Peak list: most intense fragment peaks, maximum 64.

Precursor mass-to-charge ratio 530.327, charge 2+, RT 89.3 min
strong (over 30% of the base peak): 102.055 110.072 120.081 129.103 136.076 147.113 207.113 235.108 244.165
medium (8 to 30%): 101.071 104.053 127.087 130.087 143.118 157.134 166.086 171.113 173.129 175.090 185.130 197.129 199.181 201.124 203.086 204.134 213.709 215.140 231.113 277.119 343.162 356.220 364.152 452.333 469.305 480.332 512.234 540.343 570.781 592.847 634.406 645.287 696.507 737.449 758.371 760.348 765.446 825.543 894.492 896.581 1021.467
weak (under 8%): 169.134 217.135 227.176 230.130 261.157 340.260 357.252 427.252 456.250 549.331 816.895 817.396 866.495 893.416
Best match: YAELLLIPK 0.99
Formula: C52H86N10O13; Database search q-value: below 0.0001
Annotated peaks: {"y(1) +K": 147.113, "y(2) +P": 244.165, "y(3) +I": 357.252, "y(6) +LLL": 696.507, "y(7) +E": 825.543, "y(8) +A": 896.581, "b(2) +YA": 235.108, "b(3) +E": 364.152, "y(1)-H2O": 129.103, "y(1)-NH3": 130.087, "a(2)": 207.113, "internal LLL": 340.260, "internal ELL": 356.220, "internal AELL": 427.252, "internal ELLL": 469.305, "imm(E)": 102.055, "imm(Y)": 136.076}

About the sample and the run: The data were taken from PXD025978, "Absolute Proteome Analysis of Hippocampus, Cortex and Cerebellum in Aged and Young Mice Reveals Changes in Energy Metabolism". The biological source of the sample is Mus musculus. Digestion was done with trypsin. Peptides were fragmented with HCD and the spectra were recorded on Q Exactive HF.